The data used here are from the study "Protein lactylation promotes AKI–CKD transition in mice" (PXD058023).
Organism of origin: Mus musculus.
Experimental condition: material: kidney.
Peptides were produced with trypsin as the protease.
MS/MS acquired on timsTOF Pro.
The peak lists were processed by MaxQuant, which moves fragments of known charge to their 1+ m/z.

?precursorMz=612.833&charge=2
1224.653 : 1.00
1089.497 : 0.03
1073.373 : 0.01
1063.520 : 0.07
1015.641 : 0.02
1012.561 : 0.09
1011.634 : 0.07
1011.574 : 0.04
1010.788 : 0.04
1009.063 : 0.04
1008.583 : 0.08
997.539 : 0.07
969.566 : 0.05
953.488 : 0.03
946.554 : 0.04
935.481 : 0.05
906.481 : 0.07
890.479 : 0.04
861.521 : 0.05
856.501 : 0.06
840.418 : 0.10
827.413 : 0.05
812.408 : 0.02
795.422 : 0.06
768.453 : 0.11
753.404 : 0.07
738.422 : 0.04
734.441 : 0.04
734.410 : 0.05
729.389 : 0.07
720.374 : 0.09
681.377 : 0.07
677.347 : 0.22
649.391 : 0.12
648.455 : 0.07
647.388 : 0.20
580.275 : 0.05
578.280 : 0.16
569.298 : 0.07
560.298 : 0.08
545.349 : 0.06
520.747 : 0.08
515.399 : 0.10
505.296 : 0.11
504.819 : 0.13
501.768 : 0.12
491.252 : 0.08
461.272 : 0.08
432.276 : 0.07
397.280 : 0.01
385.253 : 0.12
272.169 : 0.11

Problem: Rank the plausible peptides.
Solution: SEFK[+86.0368]VYLPR 0.90

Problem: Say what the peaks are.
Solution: y(2) (272.169), y(3) (385.253), int(FK[+86.0368]V) (461.272), b(4) (578.280), y(5) (647.388), b(5) (677.347), b(6) (840.418), y(6) (861.521), b(7)-H2O (935.481), b(7) (953.488), y(7) (1008.583), precursor (1224.653)